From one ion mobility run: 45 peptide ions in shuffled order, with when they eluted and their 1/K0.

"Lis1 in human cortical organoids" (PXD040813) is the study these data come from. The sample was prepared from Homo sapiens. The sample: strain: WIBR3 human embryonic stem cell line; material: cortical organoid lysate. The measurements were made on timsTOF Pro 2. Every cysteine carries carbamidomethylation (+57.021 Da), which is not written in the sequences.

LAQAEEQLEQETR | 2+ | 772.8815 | 29.4 min | 0.968
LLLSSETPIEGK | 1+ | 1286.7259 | 44.8 min | 1.541
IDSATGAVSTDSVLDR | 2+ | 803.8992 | 41.1 min | 1.012
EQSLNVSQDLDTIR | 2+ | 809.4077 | 50.1 min | 1.037
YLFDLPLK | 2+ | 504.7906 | 68.2 min | 0.817
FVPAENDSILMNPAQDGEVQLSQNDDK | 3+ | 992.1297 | 62.6 min | 1.079
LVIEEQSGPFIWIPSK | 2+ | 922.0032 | 74.9 min | 1.072
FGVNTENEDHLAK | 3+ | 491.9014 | 22.9 min | 0.742
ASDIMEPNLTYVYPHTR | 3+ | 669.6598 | 54.0 min | 0.904
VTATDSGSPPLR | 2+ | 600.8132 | 18.2 min | 0.863
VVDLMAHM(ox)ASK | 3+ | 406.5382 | 18.4 min | 0.724
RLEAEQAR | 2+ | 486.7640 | 3.7 min | 0.820
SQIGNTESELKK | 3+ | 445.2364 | 11.8 min | 0.693
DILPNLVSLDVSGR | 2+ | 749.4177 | 76.0 min | 0.975
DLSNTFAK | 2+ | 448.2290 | 25.5 min | 0.772
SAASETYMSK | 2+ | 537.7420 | 9.9 min | 0.803
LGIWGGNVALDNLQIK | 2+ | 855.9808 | 74.6 min | 1.054
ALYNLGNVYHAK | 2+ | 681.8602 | 36.7 min | 0.991
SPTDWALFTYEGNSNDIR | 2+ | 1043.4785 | 66.9 min | 1.128
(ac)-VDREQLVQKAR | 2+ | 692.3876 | 21.7 min | 0.998
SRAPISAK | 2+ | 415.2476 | 3.8 min | 0.769
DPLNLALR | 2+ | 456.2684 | 51.1 min | 0.784
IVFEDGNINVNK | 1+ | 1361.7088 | 43.9 min | 1.540
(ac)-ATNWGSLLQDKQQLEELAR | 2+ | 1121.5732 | 76.3 min | 1.204
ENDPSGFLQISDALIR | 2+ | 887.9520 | 77.4 min | 1.049
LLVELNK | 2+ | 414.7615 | 34.9 min | 0.732
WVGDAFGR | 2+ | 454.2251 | 37.4 min | 0.774
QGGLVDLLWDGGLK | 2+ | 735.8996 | 81.2 min | 0.962
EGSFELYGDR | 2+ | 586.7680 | 36.3 min | 0.887
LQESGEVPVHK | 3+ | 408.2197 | 12.7 min | 0.713
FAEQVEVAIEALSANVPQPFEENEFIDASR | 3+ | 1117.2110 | 103.9 min | 1.110
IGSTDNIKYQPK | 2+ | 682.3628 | 16.2 min | 0.934
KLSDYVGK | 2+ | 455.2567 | 10.6 min | 0.803
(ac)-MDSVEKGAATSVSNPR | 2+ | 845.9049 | 37.9 min | 1.048
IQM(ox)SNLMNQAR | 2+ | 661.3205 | 22.1 min | 0.911
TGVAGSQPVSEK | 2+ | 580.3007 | 9.7 min | 0.890
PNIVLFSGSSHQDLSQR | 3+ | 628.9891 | 43.9 min | 0.821
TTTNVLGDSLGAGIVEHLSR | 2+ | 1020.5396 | 63.1 min | 1.158
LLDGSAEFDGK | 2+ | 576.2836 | 35.2 min | 0.879
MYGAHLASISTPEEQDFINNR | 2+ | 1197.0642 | 55.5 min | 1.212
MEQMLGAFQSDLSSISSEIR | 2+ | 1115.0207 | 84.2 min | 1.193
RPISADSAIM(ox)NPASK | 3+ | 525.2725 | 20.8 min | 0.803
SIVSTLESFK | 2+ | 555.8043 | 58.8 min | 0.842
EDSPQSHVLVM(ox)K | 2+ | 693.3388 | 16.0 min | 0.942
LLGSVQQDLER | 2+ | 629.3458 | 40.4 min | 0.914